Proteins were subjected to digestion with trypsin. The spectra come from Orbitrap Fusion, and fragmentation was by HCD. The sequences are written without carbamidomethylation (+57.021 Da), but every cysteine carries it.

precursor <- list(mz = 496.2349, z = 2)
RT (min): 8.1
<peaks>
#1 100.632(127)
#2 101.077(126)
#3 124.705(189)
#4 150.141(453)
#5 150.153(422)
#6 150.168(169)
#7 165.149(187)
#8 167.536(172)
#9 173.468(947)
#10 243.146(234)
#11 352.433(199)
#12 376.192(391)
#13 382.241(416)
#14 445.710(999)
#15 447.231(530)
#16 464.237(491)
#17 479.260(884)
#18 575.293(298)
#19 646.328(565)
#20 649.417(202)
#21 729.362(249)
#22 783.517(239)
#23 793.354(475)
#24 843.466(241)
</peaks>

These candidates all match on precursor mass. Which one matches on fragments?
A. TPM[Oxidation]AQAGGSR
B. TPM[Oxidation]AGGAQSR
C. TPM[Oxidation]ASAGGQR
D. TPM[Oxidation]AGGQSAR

Choice A (TPM[Oxidation]AQAGGSR).

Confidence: firm, 99%
Fragment assignments: 445.710 -> y9^2+, 646.328 -> y7, 447.231 -> y5, 464.237 -> precursor-CH4SO^2+, 793.354 -> y8, 376.192 -> y4, 575.293 -> y6, 729.362 -> y8-CH4SO